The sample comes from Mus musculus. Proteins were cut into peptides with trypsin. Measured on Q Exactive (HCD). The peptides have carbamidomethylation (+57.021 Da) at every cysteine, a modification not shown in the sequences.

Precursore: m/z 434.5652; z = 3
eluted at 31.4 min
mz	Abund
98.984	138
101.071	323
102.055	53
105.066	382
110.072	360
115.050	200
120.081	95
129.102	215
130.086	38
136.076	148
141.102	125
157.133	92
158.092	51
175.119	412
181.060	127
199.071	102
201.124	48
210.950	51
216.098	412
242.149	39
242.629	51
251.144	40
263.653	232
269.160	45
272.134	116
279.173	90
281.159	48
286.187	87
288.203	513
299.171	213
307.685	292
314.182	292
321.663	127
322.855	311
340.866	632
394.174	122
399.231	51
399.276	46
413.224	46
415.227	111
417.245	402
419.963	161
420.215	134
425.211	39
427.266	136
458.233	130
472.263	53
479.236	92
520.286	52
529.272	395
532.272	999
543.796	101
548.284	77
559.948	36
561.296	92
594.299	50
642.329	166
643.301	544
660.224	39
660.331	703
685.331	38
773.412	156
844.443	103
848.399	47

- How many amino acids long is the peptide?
  Peptide length = 10 residues.

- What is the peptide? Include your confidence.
  SQK[GG]AIQDEIR (confidence 99%)

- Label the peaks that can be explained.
  imm(Q) = 101.071 | imm(E) = 102.055 | y1-NH3 = 158.092 | y1 = 175.119 | b2-NH3 = 199.071 | b2 = 216.098 | internal-IQ = 242.149 | internal-K[GG]A-CO = 286.187 | y2 = 288.203 | internal-K[GG]A = 314.182 | y5-H2O²⁺ = 321.663 | y3-H2O = 399.231 | y3 = 417.245 | internal-K[GG]AI = 427.266 | b3 = 458.233 | b4 = 529.272 | y4 = 532.272 | y8²⁺ = 543.796 | y5-NH3 = 643.301 | y5 = 660.331 | y6 = 773.412 | y7 = 844.443

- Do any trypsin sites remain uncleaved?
  No site was missed.